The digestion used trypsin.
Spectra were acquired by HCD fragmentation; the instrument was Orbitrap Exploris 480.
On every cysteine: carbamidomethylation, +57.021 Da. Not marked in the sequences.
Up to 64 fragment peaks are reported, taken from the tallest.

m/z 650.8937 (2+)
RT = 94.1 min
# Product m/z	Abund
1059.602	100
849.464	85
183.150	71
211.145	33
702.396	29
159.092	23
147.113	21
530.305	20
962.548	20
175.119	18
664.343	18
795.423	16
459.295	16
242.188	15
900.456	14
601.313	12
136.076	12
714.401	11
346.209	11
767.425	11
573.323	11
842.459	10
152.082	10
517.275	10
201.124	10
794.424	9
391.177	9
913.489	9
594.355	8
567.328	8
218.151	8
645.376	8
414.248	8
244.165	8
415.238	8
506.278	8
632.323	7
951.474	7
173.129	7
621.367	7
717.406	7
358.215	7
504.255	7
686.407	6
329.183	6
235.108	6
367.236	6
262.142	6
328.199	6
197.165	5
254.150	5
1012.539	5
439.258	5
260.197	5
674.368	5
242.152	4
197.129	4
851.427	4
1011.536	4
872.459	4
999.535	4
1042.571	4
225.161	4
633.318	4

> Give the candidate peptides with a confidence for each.
IKPIFGWLQAK
How sure: high, 99%

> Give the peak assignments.
y9+ 1059.602, y7+ 849.464, int(PI-CO) 183.150, int(PI) 211.145, y6+ 702.396, imm(W) 159.092, y1+ 147.113, y9++ 530.305, y8+ 962.548, y4+ 459.295, b2+ 242.188, int(PIFGW) 601.313, int(PIFGWL) 714.401, y3+ 346.209, y2-NH3+ 201.124, int(FGW) 391.177, y10++ 594.355, y2+ 218.151, y5+ 645.376, int(PIFG) 415.238, int(PIF) 358.215, y3-NH3+ 329.183, y3-H2O+ 328.199, int(LQ) 242.152, y9-NH3+ 1042.571, b2-NH3+ 225.161

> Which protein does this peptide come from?
Trifunctional purine biosynthetic protein adenosine-3 (A0A8R1WJ54), residues 709 to 719.

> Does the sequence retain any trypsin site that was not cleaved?
Missed cleavages: none.

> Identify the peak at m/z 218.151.
That peak, m/z 218.151, is y2+: the last 2 residues (AK), charge 1+.